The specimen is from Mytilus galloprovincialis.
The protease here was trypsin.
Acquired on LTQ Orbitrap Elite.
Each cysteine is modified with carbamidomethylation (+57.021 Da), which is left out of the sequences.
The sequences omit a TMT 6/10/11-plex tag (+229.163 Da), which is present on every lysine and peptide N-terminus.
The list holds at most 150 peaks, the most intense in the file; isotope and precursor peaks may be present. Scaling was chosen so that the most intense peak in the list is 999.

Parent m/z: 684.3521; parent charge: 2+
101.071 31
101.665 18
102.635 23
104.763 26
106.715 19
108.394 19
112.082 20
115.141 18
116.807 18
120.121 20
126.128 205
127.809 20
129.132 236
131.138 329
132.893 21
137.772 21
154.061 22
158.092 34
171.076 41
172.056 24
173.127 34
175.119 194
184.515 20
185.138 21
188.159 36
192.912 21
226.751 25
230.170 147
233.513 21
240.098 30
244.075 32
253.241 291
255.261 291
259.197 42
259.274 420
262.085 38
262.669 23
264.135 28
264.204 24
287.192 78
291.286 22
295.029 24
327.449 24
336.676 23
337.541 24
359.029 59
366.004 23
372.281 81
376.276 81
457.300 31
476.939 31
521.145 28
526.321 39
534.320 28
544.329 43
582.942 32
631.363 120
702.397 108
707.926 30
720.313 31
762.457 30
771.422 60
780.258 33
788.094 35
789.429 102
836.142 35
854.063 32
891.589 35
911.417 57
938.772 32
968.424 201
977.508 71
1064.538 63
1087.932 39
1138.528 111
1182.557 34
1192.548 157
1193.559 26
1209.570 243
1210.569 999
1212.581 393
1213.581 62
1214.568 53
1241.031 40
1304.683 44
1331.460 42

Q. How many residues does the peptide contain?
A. The peptide has 12 residues.

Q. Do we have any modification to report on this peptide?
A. No, there is none to report.

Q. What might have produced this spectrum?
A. GIGSSASTSSER 0.99

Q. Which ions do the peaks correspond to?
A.
  131.138 reporter
  129.132 reporter
  126.128 reporter
  968.424 y10
  175.119 y1
  230.170 cleaved tag
  631.363 b5
  702.397 b6
  789.429 b7
  372.281 a2
  287.192 b1
  977.508 b9
  1064.538 b10
  771.422 b7-H2O
  911.417 y9
  544.329 b4
  259.197 a1
  526.321 b4-H2O
  158.092 y1-NH3
  720.313 y7-NH3
  457.300 b3

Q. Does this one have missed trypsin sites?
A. It has none.